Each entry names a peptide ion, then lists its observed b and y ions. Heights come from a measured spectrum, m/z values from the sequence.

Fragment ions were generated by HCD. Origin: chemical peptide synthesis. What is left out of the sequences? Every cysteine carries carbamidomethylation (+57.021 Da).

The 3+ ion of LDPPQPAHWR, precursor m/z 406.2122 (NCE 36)
175.119	32	y1
229.118	9	b2
249.632	6	y3++
326.171	2	b3
333.677	6	y5++
361.198	12	y2
428.719	8	b8++
446.233	2	y7++
494.759	7	y8++
498.257	11	y3
552.273	2	y9++
569.294	11	y4
666.347	100	y5
794.406	9	y6
891.458	22	y7

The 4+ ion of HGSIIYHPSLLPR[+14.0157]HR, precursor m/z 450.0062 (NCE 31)
175.119	16	y1
195.088	8	b2
282.120	4	b3
290.177	1	y4++
312.178	3	y2
330.538	9	y8+++
376.225	4	y9+++
395.204	10	b4
403.261	3	y6++
404.709	3	b7++
446.777	15	y7++
468.274	1	y11+++
495.304	100	y8++
508.288	18	b5
553.293	3	b10++
563.833	11	y9++
579.347	3	y4
645.365	12	y10++
671.351	24	b6
701.907	6	y11++
808.410	2	b7
989.600	2	y8

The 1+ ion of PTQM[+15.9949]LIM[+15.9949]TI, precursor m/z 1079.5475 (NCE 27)
199.108	2	b2
327.166	20	b3
380.185	5	y3
474.202	51	b4
587.286	100	b5
700.370	81	b6
753.388	8	y6
847.405	27	b7
881.447	5	y7
948.453	15	b8

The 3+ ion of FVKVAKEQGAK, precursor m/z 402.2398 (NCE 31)
147.113	26	y1
218.150	5	y2
247.144	14	b2
275.171	14	y3
330.687	9	y6++
337.223	1	b6++
366.206	19	y7++
375.239	4	b3
401.745	3	b7++
403.230	14	y4
415.740	35	y8++
465.774	1	b8++
474.307	7	b4
479.788	100	y9++
529.322	28	y10++
532.273	24	y5
545.345	5	b5
660.367	15	y6
731.405	45	y7
830.473	34	y8

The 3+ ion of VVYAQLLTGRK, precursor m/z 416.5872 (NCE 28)
147.113	2	y1
199.144	29	b2
231.145	2	y4++
287.687	2	y5++
344.229	3	y6++
360.235	14	y3
362.207	3	b3
408.259	23	y7++
433.245	2	b4
443.777	43	y8++
461.283	66	y4
525.309	100	y9++
561.303	3	b5
574.367	79	y5
574.843	30	y10++
674.387	2	b6
687.451	68	y6
815.510	37	y7
886.547	25	y8
1049.610	3	y9

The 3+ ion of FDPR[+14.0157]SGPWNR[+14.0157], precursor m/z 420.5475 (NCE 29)
189.135	5	y1
263.103	5	b2
293.658	1	y4++
303.178	2	y2
489.257	3	y3
499.270	100	y8++
586.310	1	y4
643.331	1	y5
730.363	2	y6

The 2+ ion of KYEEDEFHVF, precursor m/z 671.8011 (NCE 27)
166.086	3	y1
265.155	9	y2
292.166	5	b2
402.214	9	y3
421.208	2	b3
526.222	7	y8++
539.727	100	b8++
549.282	4	y4
550.251	1	b4
589.262	34	b9++
665.278	5	b5
678.325	3	y5
793.352	3	y6
794.320	5	b6
922.394	5	y7
941.389	38	b7
1051.437	16	y8
1078.448	19	b8
1214.500	17	y9

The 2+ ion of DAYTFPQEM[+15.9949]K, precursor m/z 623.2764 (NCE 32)
147.113	6	y1
187.071	18	b2
294.148	12	y2
324.655	5	y5++
350.135	15	b3
398.189	7	y6++
423.191	9	y3
451.182	9	b4
551.249	4	y4
648.302	100	y5
795.371	35	y6
896.418	26	y7
1059.482	5	y8

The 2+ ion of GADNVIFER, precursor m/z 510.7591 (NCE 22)
129.066	9	b2
175.119	5	y1
244.093	8	b3
304.162	8	y2
358.136	7	b4
446.730	6	y7++
451.230	48	y3
457.204	27	b5
564.314	100	y4
570.288	7	b6
663.382	15	y5
717.357	1	b7
777.425	10	y6
892.452	13	y7

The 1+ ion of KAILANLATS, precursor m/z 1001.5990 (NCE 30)
200.139	17	b2
313.223	42	b3
426.307	50	b4
497.345	90	b5
611.388	36	b6
724.472	100	b7
795.509	90	b8
896.556	48	b9

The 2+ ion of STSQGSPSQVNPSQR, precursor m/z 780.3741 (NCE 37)
175.119	8	y1
189.087	12	b2
303.178	2	y2
390.210	3	y3
487.262	42	y4
506.762	5	y9++
548.231	1	b6
601.305	28	y5
700.374	15	y6
828.432	8	y7
915.464	12	y8
1012.517	100	y9
1099.549	16	y10
1156.571	40	y11
1284.629	2	y12
1371.661	4	y13

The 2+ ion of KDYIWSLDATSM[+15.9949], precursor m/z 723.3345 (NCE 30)
166.053	84	y1
244.129	17	b2
253.085	100	y2
354.133	26	y3
407.193	7	b3
425.170	8	y4
511.253	1	b8++
520.277	26	b4
540.197	8	y5
653.281	5	y6
706.356	24	b5
740.313	8	y7
793.388	8	b6
906.472	12	b7
926.392	8	y8
1021.499	12	b8
1092.536	10	b9
1193.584	10	b10
1280.616	4	b11

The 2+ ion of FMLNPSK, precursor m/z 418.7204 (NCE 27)
147.113	9	y1
234.145	5	y2
279.116	21	b2
331.198	68	y3
345.186	2	y6++
392.200	2	b3
445.241	19	y4
506.243	2	b4
558.325	100	y5
689.365	52	y6